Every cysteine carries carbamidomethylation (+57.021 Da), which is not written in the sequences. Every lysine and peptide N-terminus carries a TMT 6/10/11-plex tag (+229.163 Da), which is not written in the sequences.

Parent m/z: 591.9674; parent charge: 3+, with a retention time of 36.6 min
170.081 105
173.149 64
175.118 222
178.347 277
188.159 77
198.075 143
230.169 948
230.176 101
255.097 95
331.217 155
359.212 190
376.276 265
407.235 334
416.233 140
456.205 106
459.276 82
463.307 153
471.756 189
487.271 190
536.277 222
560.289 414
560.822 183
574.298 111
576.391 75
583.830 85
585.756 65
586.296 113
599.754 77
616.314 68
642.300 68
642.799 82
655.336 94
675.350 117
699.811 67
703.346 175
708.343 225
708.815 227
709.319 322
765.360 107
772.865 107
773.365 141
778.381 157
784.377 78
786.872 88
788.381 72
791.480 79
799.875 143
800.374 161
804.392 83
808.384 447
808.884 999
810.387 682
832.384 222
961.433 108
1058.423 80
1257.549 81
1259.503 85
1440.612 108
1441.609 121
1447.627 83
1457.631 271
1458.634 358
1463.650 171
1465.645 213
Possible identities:
1) EGASEEETNLSK + a sodium ion in place of a proton (+21.982 Da) (site open): 0.90
Organism: Mus musculus
Peak identities: 230.169 = cleaved tag | 331.217 = a1 | 359.212 = b1 | 376.276 = y1 | 416.233 = b2 | 459.276 = a3 | 463.307 = y2 | 471.756 = y6 2+ | 487.271 = b3 | 536.277 = y7 2+ | 574.298 = b4 | 576.391 = y3 | 586.296 = precursor-NH3 3+ | 675.350 = a5 | 703.346 = b5 | 708.343 = y11 2+ | 791.480 = y5 | 804.392 = a6 | 832.384 = b6

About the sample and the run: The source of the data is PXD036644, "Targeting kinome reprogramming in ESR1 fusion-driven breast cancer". Organisms in this study: Homo sapiens and Mus musculus. Recorded for this sample: material: patient-derived xenograft tumor; clinical group: ER-positive breast cancer; fraction: 05. The peptides come from proteins digested with trypsin. Fragment spectra were generated by HCD and measured on LTQ Orbitrap.